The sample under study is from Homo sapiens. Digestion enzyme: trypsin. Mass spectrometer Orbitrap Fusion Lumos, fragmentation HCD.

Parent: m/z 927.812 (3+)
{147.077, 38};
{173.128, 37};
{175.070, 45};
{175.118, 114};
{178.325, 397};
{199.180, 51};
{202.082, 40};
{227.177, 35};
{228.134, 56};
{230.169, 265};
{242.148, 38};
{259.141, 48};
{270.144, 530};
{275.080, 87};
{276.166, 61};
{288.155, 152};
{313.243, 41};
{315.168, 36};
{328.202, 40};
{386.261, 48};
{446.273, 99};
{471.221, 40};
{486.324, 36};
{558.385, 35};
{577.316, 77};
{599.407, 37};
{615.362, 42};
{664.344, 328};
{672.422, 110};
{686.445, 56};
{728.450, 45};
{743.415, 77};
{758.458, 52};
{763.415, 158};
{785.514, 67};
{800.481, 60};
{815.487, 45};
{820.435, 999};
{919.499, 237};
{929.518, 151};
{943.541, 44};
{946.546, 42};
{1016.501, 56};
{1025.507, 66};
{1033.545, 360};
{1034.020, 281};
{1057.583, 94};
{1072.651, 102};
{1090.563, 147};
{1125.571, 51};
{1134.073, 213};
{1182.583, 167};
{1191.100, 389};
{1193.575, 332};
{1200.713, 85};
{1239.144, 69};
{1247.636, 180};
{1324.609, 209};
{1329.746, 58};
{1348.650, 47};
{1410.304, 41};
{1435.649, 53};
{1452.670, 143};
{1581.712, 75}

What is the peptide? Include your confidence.
SSIINSLK(+229.16)QEQMC(+57.02)NVGVSMGLTR
Certainty: high, 99%
Alternative assignments: nothing close

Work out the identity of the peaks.
a2 = 147.077, b2 = 175.070, y1 = 175.118, int. II-CO = 199.180, int. NS = 202.082, int. II = 227.177, int. IN = 228.134, tag ion = 230.169, y2-NH3 = 259.141, b3-H2O = 270.144, int. C(+57.02)N = 275.080, y2 = 276.166, b3 = 288.155, int. INS = 315.168, y4 = 446.273, int. K(+229.16)Q = 486.324, y5 = 577.316, int. LK(+229.16)Q = 599.407, int. K(+229.16)QE = 615.362, y6 = 664.344, int. NSLK(+229.16) = 672.422, int. LK(+229.16)QE = 728.450, y7 = 763.415, y8 = 820.435, y9 = 919.499, y16-NH3(2+) = 1025.507, y10 = 1033.545, y16(2+) = 1034.020, b8 = 1072.651, y17(2+) = 1090.563, y18-NH3(2+) = 1125.571, y18(2+) = 1134.073, y19-NH3(2+) = 1182.583, y19(2+) = 1191.100, y11 = 1193.575, b9 = 1200.713, y20-NH3(2+) = 1239.144, y20(2+) = 1247.636, y12 = 1324.609, b10 = 1329.746, y13-NH3 = 1435.649, y13 = 1452.670, y14 = 1581.712

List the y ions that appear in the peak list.
y1, y2, y4, y5, y6, y7, y8, y9, y10, y11, y12, y13, y14, y16, y17, y18, y19 and y20.

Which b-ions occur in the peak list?
b2, b3, b8, b9 and b10.